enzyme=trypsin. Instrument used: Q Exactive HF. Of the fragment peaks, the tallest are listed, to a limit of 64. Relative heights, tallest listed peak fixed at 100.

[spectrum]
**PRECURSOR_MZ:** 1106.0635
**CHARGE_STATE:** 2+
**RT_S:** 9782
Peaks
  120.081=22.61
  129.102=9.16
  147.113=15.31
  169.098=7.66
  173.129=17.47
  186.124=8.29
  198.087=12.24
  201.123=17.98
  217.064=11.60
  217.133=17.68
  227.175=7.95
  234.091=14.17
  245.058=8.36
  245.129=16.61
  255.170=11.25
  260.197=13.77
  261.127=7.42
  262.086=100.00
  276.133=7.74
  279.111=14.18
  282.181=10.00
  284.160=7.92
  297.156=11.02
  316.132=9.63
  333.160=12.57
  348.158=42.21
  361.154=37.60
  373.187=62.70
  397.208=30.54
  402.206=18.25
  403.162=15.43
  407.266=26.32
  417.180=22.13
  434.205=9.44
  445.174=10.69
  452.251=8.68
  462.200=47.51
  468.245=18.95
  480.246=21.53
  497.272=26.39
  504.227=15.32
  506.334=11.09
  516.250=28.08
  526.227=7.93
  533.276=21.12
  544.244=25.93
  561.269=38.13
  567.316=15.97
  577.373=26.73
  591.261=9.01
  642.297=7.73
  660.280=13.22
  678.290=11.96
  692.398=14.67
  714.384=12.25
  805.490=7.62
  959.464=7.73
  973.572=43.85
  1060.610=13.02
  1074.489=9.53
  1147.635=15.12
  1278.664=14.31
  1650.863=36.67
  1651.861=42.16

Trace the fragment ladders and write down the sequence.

The 2+ precursor at m/z 1106.0635 corresponds to a neutral mass of 2210.112 Da.

Here is the y series, read from the C-terminus and starting from water plus a proton (19.018):
y1 147.113: +128.095 = K
y2 260.197: +113.084 = L/I
y3 407.266: +147.069 = F
y4 506.334: +99.068 = V
y5 577.373: +71.039 = A
y6 692.398: +115.025 = D
y 973.572: +281.174 = a gap (residues unknown)
y 1060.610: +87.038 = S
y 1147.635: +87.025 = S
y 1278.664: +131.029 = M
y 1650.863: +372.199 = a gap (residues unknown)
Step from the final y ion to the whole peptide (MH+): 560.26 = a gap (residues unknown)

b series, N-terminal end first, starting from the mass of a proton (1.007):
b2 201.123: +200.116 = a gap that could be L/I + S, or T + V
b3 348.158: +147.035 = M(+15.99)
b4 462.200: +114.042 = N
b5 561.269: +99.069 = V

Putting the steps together: [200.116 Da]M[Oxidation]NV[372.199 Da]MSS[281.174 Da]DAVFLK. This is not a full sequence. Read L as L or I.

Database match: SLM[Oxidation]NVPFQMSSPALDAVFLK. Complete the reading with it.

200.116: SL, 200.116 by calculation
372.199: PFQ, 372.180 by calculation
281.174: PAL, 281.174 by calculation
Peptide mass: 2210.112 Da (calculated).

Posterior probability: 0.99
Assigned peaks:
120.081	F immonium
129.102	y1-H2O
147.113	y1
173.129	a2
201.123	b2
260.197	y2
282.181	int. PAL
284.160	b3-CH4SO
348.158	b3
361.154	int. M[Oxidation]NV
373.187	int. PFQ
397.208	int. PALD
403.162	int. MSSP
407.266	y3
434.205	a4
445.174	b4-NH3
462.200	b4
468.245	int. PALDA
497.272	b5-CH4SO
504.227	int. PFQM
506.334	y4
533.276	a5
544.244	b5-NH3
561.269	b5
567.316	int. PALDAV
577.373	y5
591.261	int. PFQMS
678.290	int. PFQMSS
692.398	y6
973.572	y9
1060.610	y10
1147.635	y11
1278.664	y12
1650.863	y15
1651.861	y15 isotope